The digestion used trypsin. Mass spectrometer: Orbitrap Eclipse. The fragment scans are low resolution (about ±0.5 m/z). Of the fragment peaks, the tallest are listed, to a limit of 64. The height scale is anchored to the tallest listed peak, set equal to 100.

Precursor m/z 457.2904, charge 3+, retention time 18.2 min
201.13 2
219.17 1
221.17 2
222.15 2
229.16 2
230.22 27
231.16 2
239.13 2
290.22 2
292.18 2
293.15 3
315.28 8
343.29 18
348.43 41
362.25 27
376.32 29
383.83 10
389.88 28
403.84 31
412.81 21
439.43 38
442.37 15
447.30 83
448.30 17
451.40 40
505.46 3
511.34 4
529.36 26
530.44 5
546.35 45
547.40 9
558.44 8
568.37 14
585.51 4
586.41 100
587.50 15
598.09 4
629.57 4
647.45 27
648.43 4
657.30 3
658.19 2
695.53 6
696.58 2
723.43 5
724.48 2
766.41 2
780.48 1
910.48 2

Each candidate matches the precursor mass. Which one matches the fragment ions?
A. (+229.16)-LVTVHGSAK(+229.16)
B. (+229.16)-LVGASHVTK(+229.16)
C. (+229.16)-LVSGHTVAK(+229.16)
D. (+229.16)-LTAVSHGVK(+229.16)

(+229.16)-LVSGHTVAK(+229.16) (C). Matched b and y ions stand at 5 for A, 6 for B, 11 for C and 3 for D.

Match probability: 99%
Annotated peaks: 343.29 b1 | 362.25 b5²⁺ | 376.32 y1 | 383.83 y5-H2O²⁺ | 403.84 b6-H2O²⁺ | 442.37 b2 | 447.30 y2 | 448.30 y2 M+1 | 451.40 parent-H2O³⁺ | 505.46 y8-H2O²⁺ | 511.34 b3-H2O | 529.36 b3 | 530.44 b3 M+1 | 546.35 y3 | 547.40 y3 M+1 | 568.37 b4-H2O | 586.41 b4 | 587.50 b4 M+1 | 647.45 y4 | 648.43 y4 M+1 | 723.43 b5 | 724.48 b5 M+1